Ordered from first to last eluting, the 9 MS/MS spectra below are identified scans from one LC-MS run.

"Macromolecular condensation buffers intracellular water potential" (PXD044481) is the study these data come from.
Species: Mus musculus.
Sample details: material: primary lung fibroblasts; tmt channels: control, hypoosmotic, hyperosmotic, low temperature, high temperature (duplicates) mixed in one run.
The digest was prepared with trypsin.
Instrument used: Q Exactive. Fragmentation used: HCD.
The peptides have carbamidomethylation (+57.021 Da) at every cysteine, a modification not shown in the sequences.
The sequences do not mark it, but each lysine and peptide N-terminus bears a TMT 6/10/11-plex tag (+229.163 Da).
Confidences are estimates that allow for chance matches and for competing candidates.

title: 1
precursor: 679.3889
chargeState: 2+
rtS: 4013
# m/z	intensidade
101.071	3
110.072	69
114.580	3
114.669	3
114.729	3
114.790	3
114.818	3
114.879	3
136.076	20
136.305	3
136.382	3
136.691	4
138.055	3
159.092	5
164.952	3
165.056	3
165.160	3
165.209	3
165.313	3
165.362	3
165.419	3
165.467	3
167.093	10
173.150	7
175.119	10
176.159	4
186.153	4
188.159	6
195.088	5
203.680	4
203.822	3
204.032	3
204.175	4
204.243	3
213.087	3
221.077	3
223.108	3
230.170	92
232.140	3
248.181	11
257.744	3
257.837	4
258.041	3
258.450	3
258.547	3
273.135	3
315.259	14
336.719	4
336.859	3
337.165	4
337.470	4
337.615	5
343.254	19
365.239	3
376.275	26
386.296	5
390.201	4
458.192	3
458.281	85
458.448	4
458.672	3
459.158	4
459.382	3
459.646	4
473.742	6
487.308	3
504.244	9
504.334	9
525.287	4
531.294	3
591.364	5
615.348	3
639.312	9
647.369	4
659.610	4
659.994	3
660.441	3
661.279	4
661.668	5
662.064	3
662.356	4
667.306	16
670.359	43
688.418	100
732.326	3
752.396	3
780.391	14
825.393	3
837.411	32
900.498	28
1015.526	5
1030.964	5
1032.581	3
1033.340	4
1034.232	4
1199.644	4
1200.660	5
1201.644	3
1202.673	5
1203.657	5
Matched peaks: y1 at 376.28, y2 at 504.33, y3 at 591.36, y4 at 688.42, y6 at 900.50, y7 at 1015.53, b1 at 343.25, b2 at 458.28, b4 at 670.36, y2-17 at 487.31, a1 at 315.26, immonium Q at 101.07, whole tag at 230.17
Best match: LDPDPSQK (secure, 99%)
Formula: C54[13C]8H102N12[15N]2O19; Observed mass: 1356.763 Da

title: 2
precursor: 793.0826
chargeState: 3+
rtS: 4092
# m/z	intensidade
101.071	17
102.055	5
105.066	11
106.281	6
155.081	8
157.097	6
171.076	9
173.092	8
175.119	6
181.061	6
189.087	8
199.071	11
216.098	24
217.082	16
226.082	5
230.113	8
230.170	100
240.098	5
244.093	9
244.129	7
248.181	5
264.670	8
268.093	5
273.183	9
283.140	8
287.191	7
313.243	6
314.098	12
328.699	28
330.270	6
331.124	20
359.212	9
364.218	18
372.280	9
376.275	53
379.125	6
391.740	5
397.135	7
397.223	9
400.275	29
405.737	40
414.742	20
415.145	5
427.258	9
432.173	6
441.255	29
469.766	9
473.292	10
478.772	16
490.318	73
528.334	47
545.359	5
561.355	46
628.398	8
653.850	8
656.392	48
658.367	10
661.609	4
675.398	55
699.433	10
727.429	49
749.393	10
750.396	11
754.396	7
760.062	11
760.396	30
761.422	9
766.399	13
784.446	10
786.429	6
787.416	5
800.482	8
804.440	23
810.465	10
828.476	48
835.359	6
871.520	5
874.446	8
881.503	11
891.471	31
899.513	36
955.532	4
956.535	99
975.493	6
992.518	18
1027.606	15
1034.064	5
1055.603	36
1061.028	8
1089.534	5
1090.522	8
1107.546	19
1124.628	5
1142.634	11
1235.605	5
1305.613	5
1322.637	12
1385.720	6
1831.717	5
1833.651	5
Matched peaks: y1 at 376.28, y2 at 490.32, y3 at 561.36, y4 at 675.40, y5 at 804.44, y6 at 891.47, y7 at 992.52, y8 at 1107.55, y9 at 1235.61, y10 at 1322.64, b1 at 287.19, b2 at 400.28, b3 at 528.33, b4 at 656.39, b5 at 727.43, b6 at 828.48, b7 at 899.51, b8 at 956.54, b9 at 1055.60, b10 at 1142.63, b12 at 1385.72, y2-17 at 473.29, y4-17 at 658.37, y5-18 at 786.43, y6-17 at 874.45, y7-17 at 975.49, y8-18 at 1089.53, y8-17 at 1090.52, y10-17 at 1305.61, b6-18 at 810.47, b7-18 at 881.50, b10-18 at 1124.63, a2 at 372.28, a4 at 628.40, a5 at 699.43, a6 at 800.48, a7 at 871.52, a9 at 1027.61, int AT-18 at 155.08, int GV at 157.10, int TS-18 at 171.08, int AT at 173.09, int TS at 189.09, int DT-18 at 199.07, int SQ at 216.10, int DT at 217.08, int TAG at 230.11, int QD at 244.09, int ATA at 244.13, int SQD at 331.12, int SQDT at 432.17, immonium Q at 101.07, immonium E at 102.06, whole tag at 230.17
Best match: GIQQATAGVSQDTSENANK (secure, 99%)
Formula: C92[13C]8H167N27[15N]2O37; Observed mass: 2376.226 Da

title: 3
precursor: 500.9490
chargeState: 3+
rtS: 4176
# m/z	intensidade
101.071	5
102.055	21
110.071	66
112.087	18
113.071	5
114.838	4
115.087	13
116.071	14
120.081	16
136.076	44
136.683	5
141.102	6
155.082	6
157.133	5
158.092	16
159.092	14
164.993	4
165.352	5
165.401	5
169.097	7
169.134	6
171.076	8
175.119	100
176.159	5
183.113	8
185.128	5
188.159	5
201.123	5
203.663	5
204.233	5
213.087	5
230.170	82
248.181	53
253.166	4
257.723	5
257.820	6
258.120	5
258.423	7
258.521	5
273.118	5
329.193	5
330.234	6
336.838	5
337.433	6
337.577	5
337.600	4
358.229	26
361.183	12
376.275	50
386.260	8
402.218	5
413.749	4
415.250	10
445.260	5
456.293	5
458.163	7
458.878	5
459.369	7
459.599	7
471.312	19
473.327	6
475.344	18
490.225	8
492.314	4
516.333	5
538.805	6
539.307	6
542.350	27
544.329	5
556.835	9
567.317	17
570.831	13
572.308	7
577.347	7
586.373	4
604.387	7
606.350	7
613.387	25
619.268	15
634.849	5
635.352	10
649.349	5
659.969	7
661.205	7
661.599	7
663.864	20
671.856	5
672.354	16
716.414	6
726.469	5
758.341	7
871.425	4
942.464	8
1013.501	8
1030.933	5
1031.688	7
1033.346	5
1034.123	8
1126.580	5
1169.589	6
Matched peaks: y1 at 175.12, y3 at 361.18, y4 at 490.23, y5 at 619.27, y10^2 at 572.31, b1 at 358.23, b2 at 471.31, b3 at 542.35, b4 at 613.39, b5 at 726.47, b8^2 at 570.83, b9^2 at 606.35, b10^2 at 663.86, y1-17 at 158.09, y2-17 at 273.12, y6-17 at 758.34, y7-17 at 871.43, y8-17 at 942.46, y9-17 at 1013.50, y10-17 at 1126.58, a1 at 330.23, immonium Q at 101.07, immonium E at 102.06, immonium R-17 at 112.09, whole tag at 230.17
Best match: QLAALREEADR (secure, 99%)
Formula: C60[13C]4H110N19[15N]O21; Observed mass: 1499.825 Da

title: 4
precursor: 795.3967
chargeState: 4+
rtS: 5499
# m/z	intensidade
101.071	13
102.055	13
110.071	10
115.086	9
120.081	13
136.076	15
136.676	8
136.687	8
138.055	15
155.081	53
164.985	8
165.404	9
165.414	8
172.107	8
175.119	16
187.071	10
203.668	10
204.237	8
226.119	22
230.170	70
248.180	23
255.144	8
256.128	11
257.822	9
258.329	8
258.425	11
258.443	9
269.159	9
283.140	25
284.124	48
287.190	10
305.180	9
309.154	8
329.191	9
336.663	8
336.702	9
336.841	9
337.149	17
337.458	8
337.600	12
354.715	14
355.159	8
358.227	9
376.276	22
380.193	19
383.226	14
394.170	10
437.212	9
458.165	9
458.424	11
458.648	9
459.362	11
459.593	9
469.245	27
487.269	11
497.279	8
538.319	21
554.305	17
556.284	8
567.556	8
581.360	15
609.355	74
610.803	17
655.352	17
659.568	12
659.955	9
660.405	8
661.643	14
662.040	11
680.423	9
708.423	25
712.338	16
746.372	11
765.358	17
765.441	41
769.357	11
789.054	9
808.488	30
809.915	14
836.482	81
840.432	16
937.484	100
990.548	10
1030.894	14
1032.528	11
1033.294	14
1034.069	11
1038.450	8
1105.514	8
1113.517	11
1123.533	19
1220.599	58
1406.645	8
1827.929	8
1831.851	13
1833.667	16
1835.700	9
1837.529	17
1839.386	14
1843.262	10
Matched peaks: y1 at 175.12, y3 at 329.19, y5 at 497.28, y6 at 554.31, y7 at 655.35, y9 at 840.43, y10 at 937.48, y10^2 at 469.25, y12 at 1123.53, y13 at 1220.60, y13^2 at 610.80, y15 at 1406.65, b1 at 287.19, b4 at 538.32, b5 at 609.36, b6 at 708.42, b7 at 765.44, b8 at 836.48, b10 at 990.55, y2-17 at 255.14, a5 at 581.36, a6 at 680.42, a8 at 808.49, int PGA at 226.12, int TGP at 256.13, int GPQ at 283.14, int GEP at 284.12, int PAGE at 355.16, int PGPQ at 380.19, int PGPQG at 437.21, immonium Q at 101.07, immonium E at 102.06, immonium F at 120.08, whole tag at 230.17
Best match: GPPGAVGAPGPQGFQGPAGEPGEPGQTGPAGPR (probable, 90%)
Formula: C136[13C]4H213N40[15N]O44; Observed mass: 3177.558 Da

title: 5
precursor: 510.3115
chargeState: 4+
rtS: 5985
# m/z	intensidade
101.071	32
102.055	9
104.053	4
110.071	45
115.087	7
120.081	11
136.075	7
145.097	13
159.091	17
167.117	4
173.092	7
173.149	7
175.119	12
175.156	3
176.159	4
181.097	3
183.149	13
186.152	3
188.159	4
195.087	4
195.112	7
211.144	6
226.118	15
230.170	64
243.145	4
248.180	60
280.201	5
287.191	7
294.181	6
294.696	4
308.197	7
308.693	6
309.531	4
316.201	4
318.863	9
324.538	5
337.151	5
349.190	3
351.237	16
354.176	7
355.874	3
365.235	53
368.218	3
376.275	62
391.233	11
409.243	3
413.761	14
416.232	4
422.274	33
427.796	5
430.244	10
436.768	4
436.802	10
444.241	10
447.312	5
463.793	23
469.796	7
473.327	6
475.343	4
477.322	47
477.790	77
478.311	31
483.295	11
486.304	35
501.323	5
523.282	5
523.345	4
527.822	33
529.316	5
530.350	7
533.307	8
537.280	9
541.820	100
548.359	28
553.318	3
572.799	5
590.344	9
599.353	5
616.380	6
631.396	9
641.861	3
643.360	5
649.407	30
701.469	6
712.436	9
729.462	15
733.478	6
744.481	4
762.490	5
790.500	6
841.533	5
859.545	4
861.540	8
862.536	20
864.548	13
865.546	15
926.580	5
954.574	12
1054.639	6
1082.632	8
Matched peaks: y1 at 376.28, y2 at 477.32, y3 at 548.36, y4 at 649.41, y5 at 762.49, y6 at 859.55, b3 at 616.38, b3^2 at 308.69, b4 at 729.46, b4^2 at 365.24, b5^2 at 413.76, b6 at 954.57, b6^2 at 477.79, b7 at 1082.63, b7^2 at 541.82, b8^2 at 590.34, y3-18 at 530.35, y4-18 at 631.40, y4-18^2 at 316.20, y5-18 at 744.48, y6-18 at 841.53, y7-18^2 at 469.80, b3-17 at 599.35, b4-17 at 712.44, b7-17^2 at 533.31, a4 at 701.47, a6 at 926.58, a7 at 1054.64, int PPL at 308.20, int PQQ at 354.18, int PPLT at 409.24, immonium Q at 101.07, immonium M at 104.05, whole tag at 230.17
Best match: RMVIPQQPPLTATK (secure, 99%)
Formula: C86[13C]8H162N22[15N]2O23S; Observed mass: 2037.217 Da

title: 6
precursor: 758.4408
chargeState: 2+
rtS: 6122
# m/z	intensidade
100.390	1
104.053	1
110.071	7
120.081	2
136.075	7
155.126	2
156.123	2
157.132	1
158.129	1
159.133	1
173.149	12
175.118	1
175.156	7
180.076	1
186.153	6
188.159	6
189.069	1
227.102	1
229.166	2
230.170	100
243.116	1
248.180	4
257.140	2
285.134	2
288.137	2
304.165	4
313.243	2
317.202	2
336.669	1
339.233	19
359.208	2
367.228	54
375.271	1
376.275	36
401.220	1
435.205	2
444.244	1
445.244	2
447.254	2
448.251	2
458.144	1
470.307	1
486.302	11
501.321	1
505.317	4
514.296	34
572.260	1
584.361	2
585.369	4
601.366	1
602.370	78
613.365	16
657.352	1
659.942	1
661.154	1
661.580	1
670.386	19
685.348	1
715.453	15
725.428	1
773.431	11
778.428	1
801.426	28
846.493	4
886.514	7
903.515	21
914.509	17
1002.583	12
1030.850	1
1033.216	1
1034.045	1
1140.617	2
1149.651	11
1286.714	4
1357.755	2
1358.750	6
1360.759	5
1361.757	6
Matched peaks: y1 at 376.28, y2 at 505.32, y3 at 602.37, y4 at 715.45, y5 at 846.49, y6 at 903.52, y7 at 1002.58, y8 at 1149.65, b1 at 367.23, b2 at 514.30, b3 at 613.37, b4 at 670.39, b5 at 801.43, b5^2 at 401.22, b6 at 914.51, y3-18 at 584.36, a1 at 339.23, a2 at 486.30, a3 at 585.37, a5 at 773.43, a6 at 886.51, int GM at 189.07, int PE at 227.10, int VGM at 288.14, int FVG at 304.17, int FVGM at 435.21, immonium M at 104.05, immonium H at 110.07, immonium F at 120.08, whole tag at 230.17
Best match: HFVGMLPEK (secure, 99%)
Formula: C65[13C]8H116N14[15N]2O16S; Observed mass: 1514.867 Da

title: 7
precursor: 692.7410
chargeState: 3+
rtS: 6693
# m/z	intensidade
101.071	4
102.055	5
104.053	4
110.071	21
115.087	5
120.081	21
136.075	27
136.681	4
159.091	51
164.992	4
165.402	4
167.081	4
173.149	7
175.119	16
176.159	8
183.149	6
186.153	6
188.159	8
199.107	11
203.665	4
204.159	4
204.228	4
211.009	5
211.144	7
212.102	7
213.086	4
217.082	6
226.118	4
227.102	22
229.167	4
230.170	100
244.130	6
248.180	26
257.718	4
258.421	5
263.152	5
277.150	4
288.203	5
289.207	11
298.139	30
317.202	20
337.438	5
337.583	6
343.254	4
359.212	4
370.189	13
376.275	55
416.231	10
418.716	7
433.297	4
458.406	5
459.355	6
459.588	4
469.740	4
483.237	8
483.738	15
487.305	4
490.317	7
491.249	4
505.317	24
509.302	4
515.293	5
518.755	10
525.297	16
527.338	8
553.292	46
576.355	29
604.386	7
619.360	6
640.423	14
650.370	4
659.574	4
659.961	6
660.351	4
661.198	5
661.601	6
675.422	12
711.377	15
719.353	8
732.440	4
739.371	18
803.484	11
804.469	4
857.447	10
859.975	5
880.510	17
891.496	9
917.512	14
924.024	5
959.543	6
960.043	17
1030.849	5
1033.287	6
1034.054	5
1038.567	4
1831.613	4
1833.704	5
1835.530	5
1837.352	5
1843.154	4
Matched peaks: y1 at 376.28, y2 at 505.32, y3 at 604.39, y6 at 917.51, y13^2 at 880.51, b1 at 317.20, b3 at 527.34, b4 at 640.42, b5 at 803.48, y2-18 at 487.31, a1 at 289.21, immonium E at 102.06, immonium Y at 136.08, whole tag at 230.17
Best match: SPLLYVTRPSEVEK (secure, 99%)
Formula: C89[13C]8H160N20[15N]2O27; Observed mass: 2075.201 Da

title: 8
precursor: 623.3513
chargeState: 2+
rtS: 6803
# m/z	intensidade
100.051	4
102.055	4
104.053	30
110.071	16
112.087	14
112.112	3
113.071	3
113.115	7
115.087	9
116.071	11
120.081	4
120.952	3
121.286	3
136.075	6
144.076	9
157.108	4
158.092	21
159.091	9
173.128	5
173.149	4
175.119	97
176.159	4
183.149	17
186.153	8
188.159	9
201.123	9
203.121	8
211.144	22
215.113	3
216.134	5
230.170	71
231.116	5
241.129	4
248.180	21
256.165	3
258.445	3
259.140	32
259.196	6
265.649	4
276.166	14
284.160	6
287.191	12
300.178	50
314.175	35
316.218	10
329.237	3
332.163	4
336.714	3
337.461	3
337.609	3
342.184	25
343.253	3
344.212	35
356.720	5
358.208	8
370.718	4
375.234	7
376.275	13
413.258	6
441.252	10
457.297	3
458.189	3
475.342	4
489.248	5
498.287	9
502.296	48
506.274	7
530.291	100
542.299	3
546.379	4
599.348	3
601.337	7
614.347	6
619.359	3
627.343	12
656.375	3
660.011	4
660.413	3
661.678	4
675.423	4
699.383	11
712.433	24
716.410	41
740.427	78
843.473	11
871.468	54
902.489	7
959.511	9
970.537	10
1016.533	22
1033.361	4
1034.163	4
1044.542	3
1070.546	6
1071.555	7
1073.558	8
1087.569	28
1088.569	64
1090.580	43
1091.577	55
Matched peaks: y1 at 175.12, y2 at 276.17, y3 at 375.23, y4 at 506.27, y5 at 619.36, y6 at 716.41, y7 at 902.49, y8 at 959.51, b1 at 287.19, b2 at 344.21, b3 at 530.29, b4 at 627.34, b5 at 740.43, b6 at 871.47, b7 at 970.54, y1-18 at 157.11, y1-17 at 158.09, y2-17 at 259.14, y3-17 at 358.21, y4-17 at 489.25, y6-17 at 699.38, a1 at 259.20, a2 at 316.22, a3 at 502.30, a4 at 599.35, a5 at 712.43, a6 at 843.47, precursor-18^2 at 614.35, int VT-28 at 173.13, int PI-28 at 183.15, int VT at 201.12, int MV-28 at 203.12, int PI at 211.14, int MV at 231.12, int MVT at 332.16, int PIM at 342.18, int PIMV at 441.25, int PIMVT at 542.30, immonium M at 104.05, immonium R-17 at 112.09, immonium W at 159.09, whole tag at 230.17
Best match: GGWPIMVTR (secure, 99%)
Formula: C54[13C]4H93N14[15N]O13S; Observed mass: 1244.688 Da

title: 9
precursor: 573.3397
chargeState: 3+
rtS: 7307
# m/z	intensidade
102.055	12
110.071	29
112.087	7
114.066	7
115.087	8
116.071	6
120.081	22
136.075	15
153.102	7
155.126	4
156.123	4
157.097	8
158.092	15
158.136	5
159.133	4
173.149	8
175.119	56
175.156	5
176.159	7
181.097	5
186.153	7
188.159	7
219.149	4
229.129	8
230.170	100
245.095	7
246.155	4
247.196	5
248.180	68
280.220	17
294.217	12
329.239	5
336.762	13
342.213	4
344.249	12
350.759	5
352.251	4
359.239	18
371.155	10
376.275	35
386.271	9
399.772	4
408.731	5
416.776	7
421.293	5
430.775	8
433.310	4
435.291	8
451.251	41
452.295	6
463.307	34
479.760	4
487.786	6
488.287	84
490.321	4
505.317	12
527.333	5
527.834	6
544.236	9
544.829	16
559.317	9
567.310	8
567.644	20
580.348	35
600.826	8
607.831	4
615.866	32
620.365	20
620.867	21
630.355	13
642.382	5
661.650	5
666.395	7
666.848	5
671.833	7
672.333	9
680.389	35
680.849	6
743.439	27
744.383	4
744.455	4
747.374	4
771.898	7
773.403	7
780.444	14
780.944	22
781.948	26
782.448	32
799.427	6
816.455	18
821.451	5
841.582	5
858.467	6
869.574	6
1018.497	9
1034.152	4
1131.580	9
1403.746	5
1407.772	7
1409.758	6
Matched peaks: y1 at 175.12, y2 at 246.16, y3 at 359.24, y5 at 559.32, y6 at 630.36, y7 at 743.44, y8 at 858.47, y9 at 1018.50, y10 at 1131.58, b1^2 at 294.22, b2^2 at 350.76, b3^2 at 430.78, b5^2 at 544.83, b6^2 at 580.35, b7^2 at 615.87, b8^2 at 680.39, y1-17 at 158.09, y2-17 at 229.13, y3-17 at 342.21, immonium E at 102.06, immonium R-17 at 112.09, whole tag at 230.17
Best match: KICDIAAELAR (secure, 99%)
Formula: C69[13C]8H134N18[15N]2O21S; Observed mass: 1716.997 Da